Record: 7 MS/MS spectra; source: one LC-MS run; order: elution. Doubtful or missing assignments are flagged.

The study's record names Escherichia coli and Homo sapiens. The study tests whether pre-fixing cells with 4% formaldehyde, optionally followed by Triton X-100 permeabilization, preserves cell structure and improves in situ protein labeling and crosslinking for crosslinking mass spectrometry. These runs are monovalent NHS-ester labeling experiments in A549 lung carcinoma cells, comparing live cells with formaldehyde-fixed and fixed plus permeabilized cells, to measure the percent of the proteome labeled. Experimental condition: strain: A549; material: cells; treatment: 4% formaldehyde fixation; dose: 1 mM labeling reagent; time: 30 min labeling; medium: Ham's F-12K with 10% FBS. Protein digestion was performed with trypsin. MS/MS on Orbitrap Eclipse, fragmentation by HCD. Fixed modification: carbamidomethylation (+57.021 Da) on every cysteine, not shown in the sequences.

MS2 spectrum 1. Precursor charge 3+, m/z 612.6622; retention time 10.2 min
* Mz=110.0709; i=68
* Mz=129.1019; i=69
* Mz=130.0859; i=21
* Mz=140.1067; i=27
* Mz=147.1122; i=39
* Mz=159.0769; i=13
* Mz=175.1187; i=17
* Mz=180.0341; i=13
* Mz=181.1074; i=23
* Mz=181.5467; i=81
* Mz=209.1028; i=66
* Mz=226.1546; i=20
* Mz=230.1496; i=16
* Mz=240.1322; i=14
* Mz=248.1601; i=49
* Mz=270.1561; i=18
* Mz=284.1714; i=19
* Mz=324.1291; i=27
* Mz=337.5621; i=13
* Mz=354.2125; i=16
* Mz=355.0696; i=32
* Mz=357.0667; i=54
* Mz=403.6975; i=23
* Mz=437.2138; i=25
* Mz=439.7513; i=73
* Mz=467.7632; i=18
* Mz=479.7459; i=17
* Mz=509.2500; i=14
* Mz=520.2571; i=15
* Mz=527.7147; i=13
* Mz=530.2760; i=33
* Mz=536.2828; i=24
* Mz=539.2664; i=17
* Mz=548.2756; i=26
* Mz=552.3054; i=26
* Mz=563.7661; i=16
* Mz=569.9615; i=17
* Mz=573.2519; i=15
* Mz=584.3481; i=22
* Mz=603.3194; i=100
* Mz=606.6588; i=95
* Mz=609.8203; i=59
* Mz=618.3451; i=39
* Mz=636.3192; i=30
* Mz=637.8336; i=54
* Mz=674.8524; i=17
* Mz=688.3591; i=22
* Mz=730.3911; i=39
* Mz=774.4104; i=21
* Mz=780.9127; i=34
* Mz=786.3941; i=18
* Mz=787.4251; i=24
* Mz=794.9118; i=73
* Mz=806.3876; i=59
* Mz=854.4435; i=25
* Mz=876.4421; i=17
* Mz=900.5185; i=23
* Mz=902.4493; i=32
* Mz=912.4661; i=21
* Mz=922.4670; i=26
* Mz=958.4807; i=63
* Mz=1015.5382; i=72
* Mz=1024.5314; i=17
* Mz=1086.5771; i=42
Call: RRPENPKPQDGK[Propionyl]ETK - 0.90
Calculated mass: 1834.9650 Da
Precursor error: -0.1 ppm
Protein: Y-box-binding protein 1 (YBX1, P67809)
Organism: Homo sapiens
Marked peaks:
  129.1019 y1-H2O
  130.0859 y1-NH3
  147.1122 y1
  230.1496 y2-H2O
  248.1601 y2
  270.1561 b4++
  354.2125 KPQ internal
  439.7513 b7++
  479.7459 y8++
  552.3054 b9++
  606.6588 precursor-H2O+++
  609.8203 b10++
  618.3451 y5
  636.3192 b5-NH3
  730.3911 b12++
  786.3941 b13-NH3++
  794.9118 b13++
  958.4807 y8
  1086.5771 y9

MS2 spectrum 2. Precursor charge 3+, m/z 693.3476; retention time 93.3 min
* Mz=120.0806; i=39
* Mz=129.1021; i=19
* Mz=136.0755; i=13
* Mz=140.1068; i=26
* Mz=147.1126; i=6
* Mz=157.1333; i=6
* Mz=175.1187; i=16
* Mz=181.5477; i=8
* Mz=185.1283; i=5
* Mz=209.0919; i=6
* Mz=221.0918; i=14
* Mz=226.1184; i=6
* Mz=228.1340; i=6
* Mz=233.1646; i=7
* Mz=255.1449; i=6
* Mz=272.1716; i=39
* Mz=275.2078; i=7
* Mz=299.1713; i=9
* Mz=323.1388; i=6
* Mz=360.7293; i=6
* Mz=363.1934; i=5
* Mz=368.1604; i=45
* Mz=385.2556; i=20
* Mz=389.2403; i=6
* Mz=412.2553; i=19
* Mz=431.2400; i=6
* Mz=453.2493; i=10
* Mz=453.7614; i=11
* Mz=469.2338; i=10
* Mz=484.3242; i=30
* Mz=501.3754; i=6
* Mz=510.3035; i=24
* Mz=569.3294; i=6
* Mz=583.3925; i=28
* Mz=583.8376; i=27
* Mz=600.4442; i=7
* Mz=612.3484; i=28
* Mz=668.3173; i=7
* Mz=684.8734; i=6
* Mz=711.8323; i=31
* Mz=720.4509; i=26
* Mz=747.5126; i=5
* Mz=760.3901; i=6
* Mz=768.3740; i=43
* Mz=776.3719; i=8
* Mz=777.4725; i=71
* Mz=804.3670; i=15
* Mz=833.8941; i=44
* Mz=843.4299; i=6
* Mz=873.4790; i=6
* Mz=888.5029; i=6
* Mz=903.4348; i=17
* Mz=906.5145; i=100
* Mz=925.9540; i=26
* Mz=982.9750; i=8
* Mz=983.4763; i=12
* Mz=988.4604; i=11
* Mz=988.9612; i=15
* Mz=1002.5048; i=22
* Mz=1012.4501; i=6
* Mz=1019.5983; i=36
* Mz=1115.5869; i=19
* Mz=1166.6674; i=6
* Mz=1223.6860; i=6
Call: INK[Propionyl]MLSCAGADRLQTGMR - 0.90
Calculated mass: 2077.0231 Da
Precursor error: -1.0 ppm
Marked peaks:
  175.1187 y1
  228.1340 b2
  412.2553 b3
  431.2400 y7++
  668.3173 y12++
  711.8323 y13++
  768.3740 y14++
  833.8941 y15++
  903.4348 b7
  925.9540 y16++
  982.9750 y17++
  983.4763 y17++ isotope

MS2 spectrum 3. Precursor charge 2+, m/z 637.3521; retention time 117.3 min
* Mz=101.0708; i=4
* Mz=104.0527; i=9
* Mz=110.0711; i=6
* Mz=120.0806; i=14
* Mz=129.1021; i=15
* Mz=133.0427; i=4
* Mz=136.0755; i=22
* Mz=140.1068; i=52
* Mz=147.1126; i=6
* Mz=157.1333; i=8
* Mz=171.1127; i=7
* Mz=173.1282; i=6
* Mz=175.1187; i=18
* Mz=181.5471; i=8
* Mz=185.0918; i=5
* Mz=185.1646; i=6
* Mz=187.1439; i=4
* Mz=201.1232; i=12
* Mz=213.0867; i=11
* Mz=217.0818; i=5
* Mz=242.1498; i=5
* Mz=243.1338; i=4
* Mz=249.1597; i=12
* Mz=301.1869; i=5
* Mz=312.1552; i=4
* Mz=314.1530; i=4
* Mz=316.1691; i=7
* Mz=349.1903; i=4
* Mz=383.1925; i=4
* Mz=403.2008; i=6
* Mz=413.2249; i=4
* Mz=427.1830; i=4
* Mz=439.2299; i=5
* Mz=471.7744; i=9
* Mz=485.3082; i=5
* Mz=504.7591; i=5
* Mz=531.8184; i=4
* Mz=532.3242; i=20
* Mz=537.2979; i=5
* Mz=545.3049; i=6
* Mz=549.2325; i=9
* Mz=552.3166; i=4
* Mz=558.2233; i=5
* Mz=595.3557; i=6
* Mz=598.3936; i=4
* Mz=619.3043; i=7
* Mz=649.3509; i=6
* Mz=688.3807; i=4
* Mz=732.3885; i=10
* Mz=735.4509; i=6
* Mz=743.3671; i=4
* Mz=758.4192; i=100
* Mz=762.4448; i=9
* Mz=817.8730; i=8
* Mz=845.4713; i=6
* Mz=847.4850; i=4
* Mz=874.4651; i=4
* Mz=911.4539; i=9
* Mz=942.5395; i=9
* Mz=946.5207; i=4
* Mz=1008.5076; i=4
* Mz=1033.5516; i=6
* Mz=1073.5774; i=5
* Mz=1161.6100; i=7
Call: LSMK[Propionyl]PEPLFR - 0.90
Calculated mass: 1272.6900 Da
Precursor error: -0.3 ppm
Protein: Microtubule-associated protein 1B (MAP1B, P46821)
Organism: Homo sapiens
Marked peaks:
  104.0527 M immonium
  120.0806 F immonium
  173.1282 a2
  175.1187 y1
  201.1232 b2
  314.1530 b3-H2O
  403.2008 SMK[Propionyl] internal
  471.7744 y7++
  532.3242 y4
  537.2979 y8++
  758.4192 y6
  942.5395 y7
  1073.5774 y8

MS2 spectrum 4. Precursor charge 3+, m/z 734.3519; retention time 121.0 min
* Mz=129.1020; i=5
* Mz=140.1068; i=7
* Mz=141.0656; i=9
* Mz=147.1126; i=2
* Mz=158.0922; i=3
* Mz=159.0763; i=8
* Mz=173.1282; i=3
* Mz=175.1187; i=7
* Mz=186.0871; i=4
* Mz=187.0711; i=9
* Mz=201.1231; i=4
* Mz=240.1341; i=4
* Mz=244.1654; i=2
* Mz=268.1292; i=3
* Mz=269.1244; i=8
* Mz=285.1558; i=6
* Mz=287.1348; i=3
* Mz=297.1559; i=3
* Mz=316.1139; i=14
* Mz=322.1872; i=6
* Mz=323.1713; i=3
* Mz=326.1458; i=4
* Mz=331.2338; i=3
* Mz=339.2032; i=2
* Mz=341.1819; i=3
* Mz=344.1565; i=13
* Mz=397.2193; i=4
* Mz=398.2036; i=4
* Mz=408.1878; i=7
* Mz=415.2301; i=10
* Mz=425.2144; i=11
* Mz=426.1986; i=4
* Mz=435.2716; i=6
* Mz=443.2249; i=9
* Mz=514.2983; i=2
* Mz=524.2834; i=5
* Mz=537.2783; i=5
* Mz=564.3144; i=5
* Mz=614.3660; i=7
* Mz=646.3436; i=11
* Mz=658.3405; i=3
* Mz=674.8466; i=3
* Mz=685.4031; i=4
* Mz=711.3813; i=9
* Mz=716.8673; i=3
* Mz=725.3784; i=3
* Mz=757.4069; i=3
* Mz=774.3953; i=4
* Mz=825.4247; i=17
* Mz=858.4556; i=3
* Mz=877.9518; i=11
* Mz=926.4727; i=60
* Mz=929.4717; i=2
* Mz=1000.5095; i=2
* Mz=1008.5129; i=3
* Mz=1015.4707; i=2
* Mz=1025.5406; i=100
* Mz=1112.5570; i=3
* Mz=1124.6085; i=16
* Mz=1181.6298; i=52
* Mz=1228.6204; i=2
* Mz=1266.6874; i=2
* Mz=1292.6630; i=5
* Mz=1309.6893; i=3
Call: DAEMPATEKDLAEDAPWK[Propionyl]K - 0.40
Marked peaks:
  129.1020 y1-H2O
  147.1126 y1
  159.0763 a2
  187.0711 b2
  316.1139 b3
  331.2338 y2
  614.3660 y4
  685.4031 y5
  877.9518 y15++
  929.4717 y7
  1000.5095 y8
  1228.6204 y10

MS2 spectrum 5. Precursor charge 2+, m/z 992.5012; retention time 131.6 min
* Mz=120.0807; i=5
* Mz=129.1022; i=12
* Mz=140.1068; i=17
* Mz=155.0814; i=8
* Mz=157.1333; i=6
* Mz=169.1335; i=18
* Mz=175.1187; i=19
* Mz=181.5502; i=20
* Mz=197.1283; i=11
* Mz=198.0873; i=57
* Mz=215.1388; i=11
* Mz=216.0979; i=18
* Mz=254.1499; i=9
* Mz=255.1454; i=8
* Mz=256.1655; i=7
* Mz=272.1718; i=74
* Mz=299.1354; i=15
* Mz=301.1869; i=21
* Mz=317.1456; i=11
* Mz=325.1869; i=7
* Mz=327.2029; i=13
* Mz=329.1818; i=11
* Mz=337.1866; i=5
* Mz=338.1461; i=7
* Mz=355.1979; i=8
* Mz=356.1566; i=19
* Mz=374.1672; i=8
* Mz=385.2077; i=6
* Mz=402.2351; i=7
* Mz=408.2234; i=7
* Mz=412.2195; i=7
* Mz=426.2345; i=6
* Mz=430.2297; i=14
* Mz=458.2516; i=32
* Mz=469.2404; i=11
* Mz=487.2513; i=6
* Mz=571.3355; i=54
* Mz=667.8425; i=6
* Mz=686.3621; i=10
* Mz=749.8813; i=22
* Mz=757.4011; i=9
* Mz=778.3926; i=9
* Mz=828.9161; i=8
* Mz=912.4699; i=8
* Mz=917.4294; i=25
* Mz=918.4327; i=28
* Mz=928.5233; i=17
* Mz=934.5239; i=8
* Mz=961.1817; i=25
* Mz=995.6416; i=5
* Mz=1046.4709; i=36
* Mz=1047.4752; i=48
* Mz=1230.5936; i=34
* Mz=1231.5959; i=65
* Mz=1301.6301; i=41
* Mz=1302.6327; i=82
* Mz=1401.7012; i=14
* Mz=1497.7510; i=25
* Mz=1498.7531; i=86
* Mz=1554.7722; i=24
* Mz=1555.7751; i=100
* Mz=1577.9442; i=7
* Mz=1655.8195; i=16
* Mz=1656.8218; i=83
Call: GSAITGPVAK[Propionyl]ECADLWPR - 0.90
Calculated mass: 1982.9884 Da
Precursor error: -0.3 ppm
Protein: Large ribosomal subunit protein uL14 (RPL23, P62829)
Organism: Homo sapiens
Marked peaks:
  175.1187 y1
  198.0873 b3-H2O
  216.0979 b3
  254.1499 GPV internal
  255.1454 y2-NH3
  272.1718 y2
  301.1869 a4
  325.1869 GPVA internal
  329.1818 b4
  355.1979 TGPV internal
  385.2077 AK[Propionyl]E internal
  402.2351 a5
  412.2195 b5-H2O
  430.2297 b5
  458.2516 y3
  469.2404 b6-H2O
  487.2513 b6
  571.3355 y4
  686.3621 y5
  757.4011 y6
  917.4294 y7
  918.4327 y7 isotope
  1046.4709 y8
  1230.5936 y9
  1301.6301 y10
  1497.7510 y12
  1554.7722 y13
  1655.8195 y14

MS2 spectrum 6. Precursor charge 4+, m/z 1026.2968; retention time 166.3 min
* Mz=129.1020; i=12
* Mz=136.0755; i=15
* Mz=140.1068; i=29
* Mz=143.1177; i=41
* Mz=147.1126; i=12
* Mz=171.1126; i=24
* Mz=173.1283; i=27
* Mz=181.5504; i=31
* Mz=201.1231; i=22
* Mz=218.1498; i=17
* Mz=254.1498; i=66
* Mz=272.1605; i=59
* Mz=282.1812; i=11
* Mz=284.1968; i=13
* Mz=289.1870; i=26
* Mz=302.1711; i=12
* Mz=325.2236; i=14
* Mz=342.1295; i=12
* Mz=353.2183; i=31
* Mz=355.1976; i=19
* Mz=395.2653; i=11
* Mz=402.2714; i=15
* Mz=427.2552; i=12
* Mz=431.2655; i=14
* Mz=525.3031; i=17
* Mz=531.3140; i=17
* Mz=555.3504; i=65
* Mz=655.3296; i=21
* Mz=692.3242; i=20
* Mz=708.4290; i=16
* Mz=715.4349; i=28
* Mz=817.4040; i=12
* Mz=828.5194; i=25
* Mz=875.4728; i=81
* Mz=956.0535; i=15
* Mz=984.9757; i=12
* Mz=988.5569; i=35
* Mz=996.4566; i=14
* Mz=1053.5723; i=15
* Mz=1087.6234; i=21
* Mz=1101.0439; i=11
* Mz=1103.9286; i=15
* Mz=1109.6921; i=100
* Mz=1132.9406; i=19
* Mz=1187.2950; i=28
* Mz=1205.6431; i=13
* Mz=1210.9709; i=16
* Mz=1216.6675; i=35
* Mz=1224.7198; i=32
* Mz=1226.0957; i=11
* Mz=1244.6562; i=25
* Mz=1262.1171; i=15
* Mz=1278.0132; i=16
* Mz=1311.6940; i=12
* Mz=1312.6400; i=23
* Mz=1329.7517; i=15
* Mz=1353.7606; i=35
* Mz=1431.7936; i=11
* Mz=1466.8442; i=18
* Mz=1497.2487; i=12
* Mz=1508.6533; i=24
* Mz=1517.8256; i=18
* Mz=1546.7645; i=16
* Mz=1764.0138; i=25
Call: GITVTAYSPLGSPDRPWAKPEDPSLLEDPK[Propionyl]IK[Propionyl]EIAAK - 0.90
Calculated mass: 4101.1674 Da
Precursor error: -2.3 ppm
Marked peaks:
  129.1020 y1-H2O
  136.0755 Y immonium
  143.1177 a2
  147.1126 y1
  171.1126 b2
  201.1231 y2-NH3
  218.1498 y2
  254.1498 b3-H2O
  272.1605 b3
  282.1812 PK[Propionyl] internal
  289.1870 y3
  302.1711 TVT internal
  342.1295 PED internal
  353.2183 b4-H2O
  355.1976 KPE internal
  395.2653 PK[Propionyl]I internal
  402.2714 y4
  427.2552 IK[Propionyl]E internal
  525.3031 b6-H2O
  531.3140 y5
  555.3504 y9++
  655.3296 PSLLED internal
  708.4290 PK[Propionyl]IK[Propionyl]E internal
  715.4349 y6
  828.5194 y7
  1103.9286 y29+++
  1109.6921 y9
  1132.9406 y30+++
  1187.2950 y31+++
  1210.9709 y32+++
  1224.7198 y10
  1244.6562 b13
  1353.7606 y11
  1466.8442 y12
  1497.2487 b28++
  1764.0138 y15

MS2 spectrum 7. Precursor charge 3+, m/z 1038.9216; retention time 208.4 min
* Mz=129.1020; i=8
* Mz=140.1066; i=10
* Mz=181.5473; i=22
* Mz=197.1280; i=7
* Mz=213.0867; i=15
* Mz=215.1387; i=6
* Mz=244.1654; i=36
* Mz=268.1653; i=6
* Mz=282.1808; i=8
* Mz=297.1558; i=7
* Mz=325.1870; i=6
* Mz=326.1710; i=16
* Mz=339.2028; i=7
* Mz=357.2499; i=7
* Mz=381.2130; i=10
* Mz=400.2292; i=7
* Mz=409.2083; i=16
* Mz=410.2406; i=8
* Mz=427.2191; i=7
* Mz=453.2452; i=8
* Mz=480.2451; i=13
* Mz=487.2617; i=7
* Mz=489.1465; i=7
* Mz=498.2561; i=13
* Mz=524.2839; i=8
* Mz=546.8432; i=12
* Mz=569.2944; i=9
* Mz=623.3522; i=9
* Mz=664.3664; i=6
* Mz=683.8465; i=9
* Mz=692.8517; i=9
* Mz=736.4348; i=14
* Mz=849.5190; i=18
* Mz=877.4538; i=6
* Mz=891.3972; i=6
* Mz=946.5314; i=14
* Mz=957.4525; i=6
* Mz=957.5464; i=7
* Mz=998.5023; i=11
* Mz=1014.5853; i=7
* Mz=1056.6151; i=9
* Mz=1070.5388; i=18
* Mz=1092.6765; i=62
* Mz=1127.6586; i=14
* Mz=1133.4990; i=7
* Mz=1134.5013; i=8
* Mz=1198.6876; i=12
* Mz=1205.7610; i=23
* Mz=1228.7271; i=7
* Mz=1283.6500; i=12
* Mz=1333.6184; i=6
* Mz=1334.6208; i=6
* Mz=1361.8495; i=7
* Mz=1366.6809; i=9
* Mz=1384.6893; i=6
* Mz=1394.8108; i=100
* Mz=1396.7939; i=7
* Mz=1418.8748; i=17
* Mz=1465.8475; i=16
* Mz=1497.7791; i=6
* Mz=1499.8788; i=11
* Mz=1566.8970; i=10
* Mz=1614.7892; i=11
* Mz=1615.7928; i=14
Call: N[Deamidated]DEELNKLLGGVTIAQGGVLPNIQAVLLPK - 0.85
Calculated mass: 3113.7336 Da
Precursor error: +3.0 ppm
Marked peaks:
  129.1020 y1-H2O
  244.1654 y2
  325.1870 LPN internal
  357.2499 y3
  453.2452 PNIQ internal
  489.1465 b4
  524.2839 PNIQA internal
  546.8432 y10++
  623.3522 PNIQAV internal
  683.8465 b13-H2O++
  692.8517 b13++
  877.4538 b17++
  957.4525 b8
  1070.5388 b9
  1092.6765 y10
  1205.7610 y11
  1283.6500 b12
  1361.8495 y13
  1366.6809 b13-H2O
  1384.6893 b13
  1418.8748 y14
  1497.7791 b14